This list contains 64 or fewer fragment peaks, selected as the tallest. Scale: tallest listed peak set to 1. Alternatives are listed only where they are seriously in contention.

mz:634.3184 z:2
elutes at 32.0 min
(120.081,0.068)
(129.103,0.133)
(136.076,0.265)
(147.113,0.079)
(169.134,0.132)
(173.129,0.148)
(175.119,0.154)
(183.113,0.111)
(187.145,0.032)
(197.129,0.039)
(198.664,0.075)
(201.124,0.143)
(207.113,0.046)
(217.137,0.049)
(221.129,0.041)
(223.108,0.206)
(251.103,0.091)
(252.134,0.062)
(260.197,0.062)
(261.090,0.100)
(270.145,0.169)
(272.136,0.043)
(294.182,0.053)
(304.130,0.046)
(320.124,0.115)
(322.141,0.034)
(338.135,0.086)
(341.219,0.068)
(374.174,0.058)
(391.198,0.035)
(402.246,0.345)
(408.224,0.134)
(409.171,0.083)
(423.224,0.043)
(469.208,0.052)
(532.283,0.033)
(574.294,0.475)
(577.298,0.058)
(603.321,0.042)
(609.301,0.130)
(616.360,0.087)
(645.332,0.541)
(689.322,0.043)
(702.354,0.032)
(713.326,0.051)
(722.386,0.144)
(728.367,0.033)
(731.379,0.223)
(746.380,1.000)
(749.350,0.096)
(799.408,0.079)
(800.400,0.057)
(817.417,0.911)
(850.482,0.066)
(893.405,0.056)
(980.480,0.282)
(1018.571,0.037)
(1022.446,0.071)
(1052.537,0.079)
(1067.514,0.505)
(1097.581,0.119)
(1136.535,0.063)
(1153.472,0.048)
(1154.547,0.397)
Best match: ISSYATAGDINR
Est. probability: 0.99
Runners-up: -
PTMs: none | Formula: C53H86N16O20 | Calculated mass: 1266.6204 Da | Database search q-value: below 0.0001 | Observed mass: 1266.622 Da | Order not shown by the fragments: G8-D9, I10-N11
Explained peaks: [(746.380, "y7"), (817.417, "y8"), (645.332, "y6"), (1067.514, "y10"), (574.294, "y5"), (1154.547, "y11"), (402.246, "y3"), (980.480, "y9"), (136.076, "immonium Y"), (223.108, "SY-CO internal"), (270.145, "b3-H2O"), (175.119, "y1"), (173.129, "a2"), (201.124, "b2"), (320.124, "SSY-H2O internal"), (183.113, "b2-H2O"), (251.103, "SY internal"), (338.135, "SSY internal"), (409.171, "SSYA internal"), (799.408, "y8-H2O"), (1136.535, "y11-H2O"), (304.130, "SYA-H2O internal"), (272.136, "y2-NH3"), (322.141, "SYA internal"), (728.367, "y7-H2O")]

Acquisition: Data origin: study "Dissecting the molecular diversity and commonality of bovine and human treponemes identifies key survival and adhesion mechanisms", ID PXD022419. Sample conditions: organism: Treponema phagedenis; material: cell pellet. The enzyme used for digestion was trypsin. Measurements were performed with Q Exactive as the instrument.